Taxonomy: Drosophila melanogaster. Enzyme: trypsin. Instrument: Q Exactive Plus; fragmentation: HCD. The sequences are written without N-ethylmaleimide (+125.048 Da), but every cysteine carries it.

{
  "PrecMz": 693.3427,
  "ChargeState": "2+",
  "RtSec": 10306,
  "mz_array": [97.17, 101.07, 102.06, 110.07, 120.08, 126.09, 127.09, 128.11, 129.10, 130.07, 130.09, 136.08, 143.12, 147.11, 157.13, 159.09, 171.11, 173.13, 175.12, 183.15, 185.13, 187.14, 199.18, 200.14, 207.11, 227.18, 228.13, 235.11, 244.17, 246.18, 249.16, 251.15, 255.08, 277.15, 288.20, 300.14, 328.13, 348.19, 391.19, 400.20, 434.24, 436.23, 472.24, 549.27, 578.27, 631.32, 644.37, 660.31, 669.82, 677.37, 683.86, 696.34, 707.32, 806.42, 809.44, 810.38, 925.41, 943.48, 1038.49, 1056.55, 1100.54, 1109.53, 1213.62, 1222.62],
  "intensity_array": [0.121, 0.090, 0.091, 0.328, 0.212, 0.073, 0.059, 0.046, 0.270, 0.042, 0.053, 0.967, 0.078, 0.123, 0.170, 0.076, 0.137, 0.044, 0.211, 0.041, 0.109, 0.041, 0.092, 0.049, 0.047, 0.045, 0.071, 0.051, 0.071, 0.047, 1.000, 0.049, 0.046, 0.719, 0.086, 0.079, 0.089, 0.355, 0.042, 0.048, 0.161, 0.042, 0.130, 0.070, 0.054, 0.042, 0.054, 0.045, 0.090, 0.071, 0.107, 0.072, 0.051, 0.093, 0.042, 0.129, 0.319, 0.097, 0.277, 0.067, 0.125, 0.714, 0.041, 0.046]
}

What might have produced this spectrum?
YLALDNFDGMVK
Reliability: 0.99

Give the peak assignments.
120.08  immonium F
129.10  y1-H2O
130.09  y1-NH3
136.08  immonium Y
147.11  y1
157.13  int. LA-CO
185.13  int. LA
246.18  y2
249.16  a2
277.15  b2
348.19  b3
434.24  y4
549.27  y5
696.34  y6
810.38  y7
925.41  y8
1038.49  y9
1109.53  y10
1222.62  y11

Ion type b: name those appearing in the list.
b2 and b3.

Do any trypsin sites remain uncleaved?
Missed sites: 0.

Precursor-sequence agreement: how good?
By calculation the m/z is 693.3421, which means an error of +0.8 ppm.